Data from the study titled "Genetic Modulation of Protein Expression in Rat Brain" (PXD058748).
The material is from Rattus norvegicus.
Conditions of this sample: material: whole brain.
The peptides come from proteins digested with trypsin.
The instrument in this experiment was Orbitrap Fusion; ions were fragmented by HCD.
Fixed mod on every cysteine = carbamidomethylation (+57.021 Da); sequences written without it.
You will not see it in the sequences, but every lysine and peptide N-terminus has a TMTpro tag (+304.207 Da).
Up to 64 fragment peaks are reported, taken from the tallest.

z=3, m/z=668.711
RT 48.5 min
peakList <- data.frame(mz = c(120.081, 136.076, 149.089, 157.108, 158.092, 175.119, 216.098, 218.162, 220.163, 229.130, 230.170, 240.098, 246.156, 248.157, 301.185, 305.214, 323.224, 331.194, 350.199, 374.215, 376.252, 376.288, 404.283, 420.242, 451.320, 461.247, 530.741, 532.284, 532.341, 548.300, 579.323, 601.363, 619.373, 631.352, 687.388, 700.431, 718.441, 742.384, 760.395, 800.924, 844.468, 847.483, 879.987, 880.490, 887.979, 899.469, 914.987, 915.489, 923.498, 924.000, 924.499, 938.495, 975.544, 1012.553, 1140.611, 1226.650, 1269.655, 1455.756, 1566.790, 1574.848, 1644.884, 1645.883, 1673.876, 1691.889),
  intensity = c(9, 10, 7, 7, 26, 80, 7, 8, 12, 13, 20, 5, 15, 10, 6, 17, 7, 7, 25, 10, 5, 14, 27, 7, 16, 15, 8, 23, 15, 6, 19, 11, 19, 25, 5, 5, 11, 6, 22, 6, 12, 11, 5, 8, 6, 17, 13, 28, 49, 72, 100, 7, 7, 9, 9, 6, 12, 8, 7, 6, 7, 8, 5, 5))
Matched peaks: 157.11 -> y1-H2O, 158.09 -> y1-NH3, 175.12 -> y1, 216.10 -> int QS, 229.13 -> y2-NH3, 246.16 -> y2, 305.21 -> whole tag, 374.22 -> y4, 376.29 -> a1, 404.28 -> b1, 461.25 -> y5, 532.28 -> y6, 532.34 -> b2, 579.32 -> y11++, 601.36 -> b3-H2O, 619.37 -> b3, 631.35 -> y7, 687.39 -> b9++, 700.43 -> b4-H2O, 718.44 -> b4, 742.38 -> y8-H2O, 760.40 -> y8, 800.92 -> y15++, 844.47 -> b13++, 847.48 -> b5, 879.99 -> b14++, 880.49 -> b14++ 13C, 899.47 -> y9-NH3, 975.54 -> b6, 1012.55 -> y10-NH3, 1140.61 -> y11-NH3, 1269.66 -> y12-NH3, 1455.76 -> y14-NH3
Top hit: VQSVEQIREVASGAAR (99%)
Formula: C78[13C]7H147N25[15N]2O28 | Monoisotopic mass: 2003.1084 Da | Share of listed intensity explained: 51% | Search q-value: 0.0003 | Measured neutral mass: 2003.111 Da